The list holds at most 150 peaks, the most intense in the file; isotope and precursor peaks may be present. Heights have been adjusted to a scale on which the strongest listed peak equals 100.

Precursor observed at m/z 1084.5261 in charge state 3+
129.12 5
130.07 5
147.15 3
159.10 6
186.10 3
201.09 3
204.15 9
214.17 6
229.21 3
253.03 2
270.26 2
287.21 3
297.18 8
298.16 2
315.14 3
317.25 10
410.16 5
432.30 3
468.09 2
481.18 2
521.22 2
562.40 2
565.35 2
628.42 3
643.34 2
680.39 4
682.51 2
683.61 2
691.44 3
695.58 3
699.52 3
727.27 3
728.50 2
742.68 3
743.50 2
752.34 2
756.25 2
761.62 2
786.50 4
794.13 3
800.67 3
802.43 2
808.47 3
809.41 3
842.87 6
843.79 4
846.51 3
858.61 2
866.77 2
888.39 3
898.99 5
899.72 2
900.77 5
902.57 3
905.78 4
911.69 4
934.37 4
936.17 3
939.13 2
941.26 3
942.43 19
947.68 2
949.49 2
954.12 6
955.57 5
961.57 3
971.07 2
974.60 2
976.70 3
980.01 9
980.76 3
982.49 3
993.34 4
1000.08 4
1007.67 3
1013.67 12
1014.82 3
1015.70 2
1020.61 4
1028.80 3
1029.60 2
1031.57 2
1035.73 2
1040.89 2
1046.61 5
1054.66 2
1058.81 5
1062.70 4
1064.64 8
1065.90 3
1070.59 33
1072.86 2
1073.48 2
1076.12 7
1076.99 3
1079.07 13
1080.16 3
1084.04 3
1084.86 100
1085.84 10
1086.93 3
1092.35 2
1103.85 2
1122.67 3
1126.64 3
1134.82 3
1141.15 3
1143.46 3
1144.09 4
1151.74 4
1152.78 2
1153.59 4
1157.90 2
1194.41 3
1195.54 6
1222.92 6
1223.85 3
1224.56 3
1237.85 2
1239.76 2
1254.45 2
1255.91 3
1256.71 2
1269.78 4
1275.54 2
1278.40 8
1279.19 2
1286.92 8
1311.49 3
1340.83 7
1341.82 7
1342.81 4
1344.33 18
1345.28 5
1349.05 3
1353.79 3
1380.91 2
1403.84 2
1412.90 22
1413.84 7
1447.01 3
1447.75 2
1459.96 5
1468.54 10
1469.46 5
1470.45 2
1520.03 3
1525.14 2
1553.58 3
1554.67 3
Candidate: (carb)-AVTLHDQGTTQWADLSSQFYLREEDIGK (55%)
Annotated peaks: 1412.90 y24++; 942.43 y24+++; 1344.33 y23++; 1013.67 y26+++; 317.25 y3; 1468.54 b25++; 204.15 y2; 1286.92 y22++; 297.18 b3-H2O; 159.10 W immonium; 214.17 b2; 1222.92 y21++; 1195.54 b11; 842.87 y14++; 129.12 y1-H2O; 410.16 b4-H2O; 900.77 y15++; 680.39 b6; 1269.78 y10; 786.50 y13++; 1143.46 y19++; 691.44 b12++; 1520.03 y26++; 1065.90 b19++; 936.17 y16++; 287.21 a3; 147.15 y1; 315.14 b3; 808.47 b7; 846.51 y7; 1122.67 y9; 699.52 y11++; 432.30 y4; 565.35 b5; 949.49 b9-NH3

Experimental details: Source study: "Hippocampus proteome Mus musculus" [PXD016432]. Organism of origin: Mus musculus. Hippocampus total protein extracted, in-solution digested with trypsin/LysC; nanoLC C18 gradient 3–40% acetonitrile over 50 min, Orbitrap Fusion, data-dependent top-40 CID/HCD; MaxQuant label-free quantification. Digestion protease: trypsin. Precursors were fragmented using HCD; instrument: Orbitrap Fusion ETD. Expect fragment mass errors of up to 0.5 m/z.